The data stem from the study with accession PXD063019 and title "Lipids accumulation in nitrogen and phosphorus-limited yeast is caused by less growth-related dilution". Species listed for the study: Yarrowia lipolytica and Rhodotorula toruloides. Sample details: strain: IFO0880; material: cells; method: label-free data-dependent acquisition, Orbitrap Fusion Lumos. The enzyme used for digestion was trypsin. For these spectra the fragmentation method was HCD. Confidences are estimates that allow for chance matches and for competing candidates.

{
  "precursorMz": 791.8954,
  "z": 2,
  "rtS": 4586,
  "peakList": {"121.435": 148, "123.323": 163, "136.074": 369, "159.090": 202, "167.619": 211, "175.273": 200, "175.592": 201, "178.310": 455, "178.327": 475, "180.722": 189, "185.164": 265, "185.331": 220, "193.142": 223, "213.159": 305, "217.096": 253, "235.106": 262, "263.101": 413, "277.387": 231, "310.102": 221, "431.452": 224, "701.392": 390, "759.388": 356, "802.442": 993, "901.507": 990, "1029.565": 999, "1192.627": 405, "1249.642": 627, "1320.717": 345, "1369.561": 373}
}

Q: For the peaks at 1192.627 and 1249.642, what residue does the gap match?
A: A residue mass of 57.021, that of glycine (G), matches the observed gap of 57.015.

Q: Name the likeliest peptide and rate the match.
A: DFAGYQVTNDLLAR (very strong)

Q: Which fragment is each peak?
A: y6 (701.392); y7 (802.442); y8 (901.507); y9 (1029.565); y10 (1192.627); y11 (1249.642); b2 (263.101); a2 (235.106); imm. Y (136.074)

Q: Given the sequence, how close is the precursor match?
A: Computed m/z 791.8966, giving -1.6 ppm error.

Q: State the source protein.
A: ornithine carbamoyltransferase (RHTO0S_06e07646g, A0A061AWF9, Rhodotorula toruloides), residues 314 to 327; the same sequence is also encoded elsewhere (other genes: 3).